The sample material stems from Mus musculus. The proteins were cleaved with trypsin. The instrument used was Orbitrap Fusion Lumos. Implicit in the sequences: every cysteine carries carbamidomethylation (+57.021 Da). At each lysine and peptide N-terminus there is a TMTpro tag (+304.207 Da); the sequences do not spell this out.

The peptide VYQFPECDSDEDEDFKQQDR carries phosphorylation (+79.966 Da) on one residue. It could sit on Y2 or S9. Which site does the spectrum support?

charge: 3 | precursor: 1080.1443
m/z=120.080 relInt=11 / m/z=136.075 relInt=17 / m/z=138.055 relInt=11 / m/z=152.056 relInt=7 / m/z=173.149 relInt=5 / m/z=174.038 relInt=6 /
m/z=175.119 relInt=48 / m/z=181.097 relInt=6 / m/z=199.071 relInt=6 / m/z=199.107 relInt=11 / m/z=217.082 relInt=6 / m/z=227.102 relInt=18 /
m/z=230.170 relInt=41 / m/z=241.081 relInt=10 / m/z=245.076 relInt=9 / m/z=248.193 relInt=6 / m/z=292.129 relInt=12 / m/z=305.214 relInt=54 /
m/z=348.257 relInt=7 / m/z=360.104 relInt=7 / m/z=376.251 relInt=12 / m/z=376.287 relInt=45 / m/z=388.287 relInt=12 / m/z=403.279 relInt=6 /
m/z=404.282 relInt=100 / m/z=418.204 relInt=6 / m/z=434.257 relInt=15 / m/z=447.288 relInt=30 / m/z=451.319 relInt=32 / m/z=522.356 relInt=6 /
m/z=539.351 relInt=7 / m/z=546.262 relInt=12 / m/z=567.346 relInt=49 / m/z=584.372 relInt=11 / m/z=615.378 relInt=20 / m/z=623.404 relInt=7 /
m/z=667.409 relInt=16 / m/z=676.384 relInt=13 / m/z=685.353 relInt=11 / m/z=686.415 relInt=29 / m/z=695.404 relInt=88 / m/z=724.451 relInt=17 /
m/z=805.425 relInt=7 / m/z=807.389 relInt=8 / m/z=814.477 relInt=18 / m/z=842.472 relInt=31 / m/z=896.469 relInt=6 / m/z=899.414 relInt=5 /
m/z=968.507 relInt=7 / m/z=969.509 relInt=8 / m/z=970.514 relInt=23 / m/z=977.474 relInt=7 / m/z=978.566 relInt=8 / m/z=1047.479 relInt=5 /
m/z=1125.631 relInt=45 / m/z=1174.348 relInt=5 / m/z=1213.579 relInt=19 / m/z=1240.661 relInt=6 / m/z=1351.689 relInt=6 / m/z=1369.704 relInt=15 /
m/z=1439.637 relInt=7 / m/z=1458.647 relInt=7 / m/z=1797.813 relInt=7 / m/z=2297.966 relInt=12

S9, not Y2, is consistent with b2 at 567.346, b3 at 695.404 and b4 at 842.472. The modification resides on S9; written in full, VYQFPECDS[+79.9663]DEDEDFKQQDR.

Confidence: 0.99
Peaks accounted for: 120.080 F immonium | 136.075 Y immonium | 175.119 y1 | 199.107 internal PE-CO | 217.082 internal DE-CO | 227.102 internal PE | 245.076 internal DE | 292.129 internal YQ | 305.214 intact tag | 360.104 internal DED | 376.287 a1 | 404.282 b1 | 418.204 y3 | 539.351 a2 | 546.262 y4 | 567.346 b2 | 667.409 a3 | 685.353 y8²⁺ | 695.404 b3 | 807.389 y10²⁺ | 814.477 a4 | 842.472 b4 | 899.414 y12-H3PO4²⁺ | 978.566 y5 | 1047.479 p-H3PO4³⁺ | 1125.631 y6 | 1240.661 y7 | 1351.689 y8-H2O | 1369.704 y8 | 1797.813 y12-H3PO4